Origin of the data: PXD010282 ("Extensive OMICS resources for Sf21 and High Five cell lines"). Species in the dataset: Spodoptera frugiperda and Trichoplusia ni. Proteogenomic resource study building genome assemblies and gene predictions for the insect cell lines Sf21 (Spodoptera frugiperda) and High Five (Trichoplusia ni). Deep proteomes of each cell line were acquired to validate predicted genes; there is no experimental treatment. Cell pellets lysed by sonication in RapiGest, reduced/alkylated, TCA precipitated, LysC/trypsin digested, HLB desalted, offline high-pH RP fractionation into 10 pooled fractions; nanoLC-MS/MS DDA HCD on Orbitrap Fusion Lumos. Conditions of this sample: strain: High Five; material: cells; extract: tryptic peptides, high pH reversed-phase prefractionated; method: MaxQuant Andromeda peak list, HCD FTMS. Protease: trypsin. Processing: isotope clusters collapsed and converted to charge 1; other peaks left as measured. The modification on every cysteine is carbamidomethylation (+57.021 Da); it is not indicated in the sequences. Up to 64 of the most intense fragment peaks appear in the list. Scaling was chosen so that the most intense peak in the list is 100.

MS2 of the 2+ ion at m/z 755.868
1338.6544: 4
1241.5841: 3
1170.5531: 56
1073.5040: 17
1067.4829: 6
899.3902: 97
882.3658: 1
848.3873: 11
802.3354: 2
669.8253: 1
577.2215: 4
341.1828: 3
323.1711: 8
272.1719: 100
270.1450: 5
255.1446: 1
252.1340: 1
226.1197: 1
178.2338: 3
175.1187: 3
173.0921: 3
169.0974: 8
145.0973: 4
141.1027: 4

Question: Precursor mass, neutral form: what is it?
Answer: 1509.721 Da, from (m/z − 1.00728) × 2.

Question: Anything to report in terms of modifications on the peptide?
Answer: No.

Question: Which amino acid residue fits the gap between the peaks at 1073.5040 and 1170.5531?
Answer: The observed gap, 97.0491, agrees with the residue mass of proline (P), 97.0528.

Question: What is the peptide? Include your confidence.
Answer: TAPAPPQPNSYDPR
Probability: 0.99

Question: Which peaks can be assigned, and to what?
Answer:
ion	m/z
internal AP-CO	141.1027
a(2)	145.0973
internal AP	169.0974
b(2)	173.0921
y(1)	175.1187
internal PQ	226.1197
b(3)-H2O	252.1340
y(2)-NH3	255.1446
b(3)	270.1450
y(2)	272.1719
b(4)-H2O	323.1711
b(4)	341.1828
internal PNSYD	577.2215
y(12)++	669.8253
y(7)	848.3873
y(9)	1073.5040
y(10)	1170.5531
y(11)	1241.5841
y(12)	1338.6544

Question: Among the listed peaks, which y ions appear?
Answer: y1, y2, y7, y9, y10, y11 and y12.

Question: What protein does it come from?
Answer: Uncharacterized protein LOC113505133 isoform X1 (LOC113505133, A0A7E5WT63, Trichoplusia ni), residues 81 to 94.

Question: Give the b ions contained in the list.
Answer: b2, b3 and b4.

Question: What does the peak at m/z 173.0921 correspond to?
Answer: m/z 173.0921 is labelled b(2), which refers to the first 2 residues (TA), charge 1+.